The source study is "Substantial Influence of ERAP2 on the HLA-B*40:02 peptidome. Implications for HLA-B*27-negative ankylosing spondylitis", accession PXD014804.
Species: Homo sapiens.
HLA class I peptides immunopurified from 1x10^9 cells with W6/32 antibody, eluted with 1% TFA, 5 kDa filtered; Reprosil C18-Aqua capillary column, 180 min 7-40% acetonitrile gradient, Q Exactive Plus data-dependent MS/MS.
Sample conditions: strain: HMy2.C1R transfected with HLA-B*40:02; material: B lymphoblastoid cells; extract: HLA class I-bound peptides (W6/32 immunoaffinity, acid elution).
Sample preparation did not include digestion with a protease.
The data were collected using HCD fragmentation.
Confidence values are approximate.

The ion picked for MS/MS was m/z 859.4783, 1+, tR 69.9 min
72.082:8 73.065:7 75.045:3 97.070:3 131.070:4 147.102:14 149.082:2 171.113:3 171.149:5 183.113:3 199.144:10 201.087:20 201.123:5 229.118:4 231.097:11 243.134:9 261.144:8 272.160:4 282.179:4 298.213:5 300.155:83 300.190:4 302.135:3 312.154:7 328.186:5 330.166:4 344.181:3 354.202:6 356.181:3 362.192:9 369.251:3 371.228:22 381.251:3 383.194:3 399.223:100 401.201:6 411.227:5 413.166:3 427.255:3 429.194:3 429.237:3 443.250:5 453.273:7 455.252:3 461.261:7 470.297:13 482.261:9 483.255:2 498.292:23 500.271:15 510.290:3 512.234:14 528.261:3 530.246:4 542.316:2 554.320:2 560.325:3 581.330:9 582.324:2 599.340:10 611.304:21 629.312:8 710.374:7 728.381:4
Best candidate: AEVVVTEI
Probability correct: 99%
Modifications: none
Precursor mass error: +1.4 ppm
Intensity explained: 72%
Cleavages seen: 6 of 7
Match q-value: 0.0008
Protein: 60 kDa heat shock protein, mitochondrial (HSPD1, P10809)
Residues: 542-549
Observed mass: 858.471 Da
Residues the ladder does not order: A1-E2
Peaks accounted for: imm(V) (72.082) | int VV-28 (171.149) | int VT-18 (183.113) | int VV (199.144) | b2 (201.087) | int VT (201.123) | int EV (229.118) | int TE (231.097) | y2-18 (243.134) | y2 (261.144) | a3 (272.160) | int VVT-18 (282.179) | int VVV (298.213) | b3 (300.155) | int VVT (300.190) | int VTE-18 (312.154) | int EVV (328.186) | int VTE (330.166) | y3-18 (344.181) | y3 (362.192) | a4 (371.228) | b4 (399.223) | int EVVV (427.255) | int VVTE (429.237) | y4-18 (443.250) | y4 (461.261) | a5 (470.297) | b5 (498.292) | y5-18 (542.316) | y5 (560.325) | b6-18 (581.330) | b6 (599.340) | b7-18 (710.374) | b7 (728.381)